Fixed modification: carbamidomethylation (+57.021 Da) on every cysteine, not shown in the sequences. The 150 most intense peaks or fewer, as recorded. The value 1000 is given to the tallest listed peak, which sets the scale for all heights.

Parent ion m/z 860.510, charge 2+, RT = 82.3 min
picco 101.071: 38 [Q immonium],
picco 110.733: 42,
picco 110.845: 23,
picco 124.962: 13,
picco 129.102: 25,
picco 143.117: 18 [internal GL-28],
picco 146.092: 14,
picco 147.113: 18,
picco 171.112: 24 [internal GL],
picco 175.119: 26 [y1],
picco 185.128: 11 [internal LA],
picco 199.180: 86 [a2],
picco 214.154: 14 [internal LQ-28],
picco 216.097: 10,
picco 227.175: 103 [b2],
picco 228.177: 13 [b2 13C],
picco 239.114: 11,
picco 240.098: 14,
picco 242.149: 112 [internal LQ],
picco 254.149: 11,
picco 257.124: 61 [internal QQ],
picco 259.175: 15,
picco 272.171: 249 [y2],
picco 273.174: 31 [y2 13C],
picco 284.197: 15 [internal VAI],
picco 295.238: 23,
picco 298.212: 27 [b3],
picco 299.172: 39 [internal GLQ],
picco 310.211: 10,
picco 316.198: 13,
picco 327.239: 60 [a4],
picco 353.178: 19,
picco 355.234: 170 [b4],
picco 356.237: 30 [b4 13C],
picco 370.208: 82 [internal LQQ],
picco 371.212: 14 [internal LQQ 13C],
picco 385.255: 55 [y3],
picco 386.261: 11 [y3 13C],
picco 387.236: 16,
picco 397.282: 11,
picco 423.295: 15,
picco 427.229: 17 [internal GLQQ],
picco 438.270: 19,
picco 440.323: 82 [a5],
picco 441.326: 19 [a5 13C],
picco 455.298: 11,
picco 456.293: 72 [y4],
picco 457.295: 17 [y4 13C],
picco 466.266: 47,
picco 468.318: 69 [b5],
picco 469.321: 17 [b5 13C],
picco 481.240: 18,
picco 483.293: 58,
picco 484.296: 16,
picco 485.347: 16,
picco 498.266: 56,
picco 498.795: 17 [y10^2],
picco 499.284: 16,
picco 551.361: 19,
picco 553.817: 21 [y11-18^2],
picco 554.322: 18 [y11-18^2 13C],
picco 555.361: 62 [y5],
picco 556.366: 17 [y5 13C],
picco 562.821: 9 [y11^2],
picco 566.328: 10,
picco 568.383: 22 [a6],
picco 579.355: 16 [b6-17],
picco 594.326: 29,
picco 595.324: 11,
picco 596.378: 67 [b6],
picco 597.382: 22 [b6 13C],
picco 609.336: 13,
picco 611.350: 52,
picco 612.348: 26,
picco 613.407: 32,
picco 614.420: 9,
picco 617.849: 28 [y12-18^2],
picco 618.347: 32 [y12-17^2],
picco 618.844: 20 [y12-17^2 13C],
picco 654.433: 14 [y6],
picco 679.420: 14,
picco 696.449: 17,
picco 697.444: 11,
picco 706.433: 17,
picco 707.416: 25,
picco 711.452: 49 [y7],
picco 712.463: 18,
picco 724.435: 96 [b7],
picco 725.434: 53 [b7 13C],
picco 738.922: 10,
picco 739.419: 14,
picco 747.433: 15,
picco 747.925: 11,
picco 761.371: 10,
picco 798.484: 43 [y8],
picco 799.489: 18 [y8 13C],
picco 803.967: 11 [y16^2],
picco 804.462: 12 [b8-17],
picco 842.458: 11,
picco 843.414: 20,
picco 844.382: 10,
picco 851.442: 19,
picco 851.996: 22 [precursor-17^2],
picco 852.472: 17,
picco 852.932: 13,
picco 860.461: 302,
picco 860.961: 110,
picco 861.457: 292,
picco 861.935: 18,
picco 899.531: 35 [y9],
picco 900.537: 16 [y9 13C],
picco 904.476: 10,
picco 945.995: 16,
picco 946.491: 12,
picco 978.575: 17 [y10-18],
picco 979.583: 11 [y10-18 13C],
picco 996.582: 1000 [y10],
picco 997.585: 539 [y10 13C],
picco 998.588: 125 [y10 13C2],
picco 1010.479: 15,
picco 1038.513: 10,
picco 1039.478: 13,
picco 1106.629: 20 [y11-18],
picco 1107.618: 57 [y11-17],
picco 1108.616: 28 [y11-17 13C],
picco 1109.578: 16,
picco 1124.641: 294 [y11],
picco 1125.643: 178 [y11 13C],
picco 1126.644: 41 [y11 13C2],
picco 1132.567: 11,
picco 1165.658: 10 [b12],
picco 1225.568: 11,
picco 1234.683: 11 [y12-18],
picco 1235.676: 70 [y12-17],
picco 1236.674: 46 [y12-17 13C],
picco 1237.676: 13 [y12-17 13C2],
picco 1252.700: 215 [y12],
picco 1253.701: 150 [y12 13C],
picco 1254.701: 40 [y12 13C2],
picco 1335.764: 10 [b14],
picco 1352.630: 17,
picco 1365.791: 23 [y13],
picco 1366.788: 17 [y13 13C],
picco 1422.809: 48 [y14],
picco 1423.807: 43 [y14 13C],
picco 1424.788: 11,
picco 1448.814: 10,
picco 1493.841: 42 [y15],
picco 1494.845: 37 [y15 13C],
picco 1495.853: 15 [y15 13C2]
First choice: ILAGLQQPTSGVVAIPR
P(correct): 0.99
Formula: C77H134N22O22
Backbone bonds with an ion: 16 of 16
Precursor neutral mass: 1719.005 Da

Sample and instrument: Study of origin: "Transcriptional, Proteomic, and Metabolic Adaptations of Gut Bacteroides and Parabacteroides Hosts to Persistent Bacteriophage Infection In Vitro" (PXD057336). Digestion of the proteins employed trypsin. The instrument in this experiment was Orbitrap Exploris 480; ions were fragmented by HCD.